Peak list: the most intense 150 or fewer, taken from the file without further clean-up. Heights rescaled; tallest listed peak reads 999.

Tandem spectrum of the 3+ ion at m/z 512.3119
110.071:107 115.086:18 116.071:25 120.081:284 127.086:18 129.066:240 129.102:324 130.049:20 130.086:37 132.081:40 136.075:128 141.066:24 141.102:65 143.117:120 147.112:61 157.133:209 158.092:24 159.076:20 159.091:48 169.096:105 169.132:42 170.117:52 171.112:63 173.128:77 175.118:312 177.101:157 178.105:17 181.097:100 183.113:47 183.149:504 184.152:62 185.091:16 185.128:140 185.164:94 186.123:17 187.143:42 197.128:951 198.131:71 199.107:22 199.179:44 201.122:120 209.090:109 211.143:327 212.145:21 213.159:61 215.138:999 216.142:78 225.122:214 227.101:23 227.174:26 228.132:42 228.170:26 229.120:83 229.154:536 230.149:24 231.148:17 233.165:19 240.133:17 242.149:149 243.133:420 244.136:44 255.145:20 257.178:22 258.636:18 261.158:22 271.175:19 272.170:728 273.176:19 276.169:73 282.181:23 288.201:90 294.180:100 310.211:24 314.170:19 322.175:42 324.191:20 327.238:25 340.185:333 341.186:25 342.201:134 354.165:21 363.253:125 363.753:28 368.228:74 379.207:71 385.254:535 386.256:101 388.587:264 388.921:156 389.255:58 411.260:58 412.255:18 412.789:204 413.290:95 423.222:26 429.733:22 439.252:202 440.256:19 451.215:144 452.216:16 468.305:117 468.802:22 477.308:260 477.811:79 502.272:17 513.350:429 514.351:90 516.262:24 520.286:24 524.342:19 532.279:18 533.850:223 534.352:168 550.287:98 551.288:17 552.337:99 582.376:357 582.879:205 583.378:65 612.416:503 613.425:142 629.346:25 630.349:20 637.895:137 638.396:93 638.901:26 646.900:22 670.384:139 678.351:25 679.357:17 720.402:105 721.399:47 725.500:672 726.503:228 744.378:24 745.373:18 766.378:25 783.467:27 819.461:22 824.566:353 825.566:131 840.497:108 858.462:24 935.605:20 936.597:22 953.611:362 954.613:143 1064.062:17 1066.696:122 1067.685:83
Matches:
* EIEPLEVLVKPIR - 99%
PTMs: none
Formula: C71H123N17O20
Calculated monoisotopic mass: 1533.9130 Da
Mass error: +0.5 ppm
Explained intensity: 60%
Cleavages seen: 11 of 12
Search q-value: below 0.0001
Source protein: Mob1/phocein family protein (PTTT1_LOCUS14843, A0A8J9T2R6)
Order taken from the database: E1-I2
Labelled peaks: y1-NH3 158.092; y1 175.118; internal PL-CO 183.149; internal PL-CO M+1 184.152; internal VL-CO 185.164; internal EP-CO 199.107; internal EV-CO 201.122; internal EP-H2O 209.090; internal PL 211.143; internal PL M+1 212.145; internal VL 213.159; a2 215.138; a2 M+1 216.142; b2-H2O 225.122; internal EP 227.101; internal VK 228.170; internal EV 229.120; b2 243.133; b2 M+1 244.136; y4^2 257.178; y2-NH3 271.175; y2 288.201; internal IEP-H2O 322.175; internal LEV-H2O 324.191; internal IEP 340.185; internal IEP M+1 341.186; internal LEV 342.201; b3-H2O 354.165; y6^2 363.253; y6^2 M+1 363.753; y3-NH3 368.228; y3 385.254; y3 M+1 386.256; y10^3 388.587; y10^3 M+1 388.921; y10^3 M+2 389.255; y7^2 412.789; y7^2 M+1 413.290; internal PLEV 439.252; internal PLEV M+1 440.256; b4-H2O 451.215; b4-H2O M+1 452.216; y8-H2O^2 468.305; y8^2 477.308; y8^2 M+1 477.811; y9^2 533.850; y9^2 M+1 534.352; internal PLEVL 552.337; y10^2 582.376; y10^2 M+1 582.879; y10^2 M+2 583.378; y5 612.416; y5 M+1 613.425; y11-H2O^2 637.895; y11-H2O^2 M+1 638.396; y11-H2O^2 M+2 638.901; y11^2 646.900; y6 725.500; y6 M+1 726.503; y7 824.566; y7 M+1 825.566; y8-H2O 935.605; y8 953.611; y8 M+1 954.613; y9 1066.696

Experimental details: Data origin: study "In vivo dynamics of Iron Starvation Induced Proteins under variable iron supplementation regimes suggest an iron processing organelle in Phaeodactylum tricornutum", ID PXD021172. In terms of species, the sample is from Phaeodactylum tricornutum. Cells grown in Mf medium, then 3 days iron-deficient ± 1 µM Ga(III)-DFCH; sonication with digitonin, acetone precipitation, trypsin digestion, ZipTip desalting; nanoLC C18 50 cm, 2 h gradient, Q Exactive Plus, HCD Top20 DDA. Sample details: material: cells. The proteins underwent trypsin digestion. Instrument: Q Exactive Plus.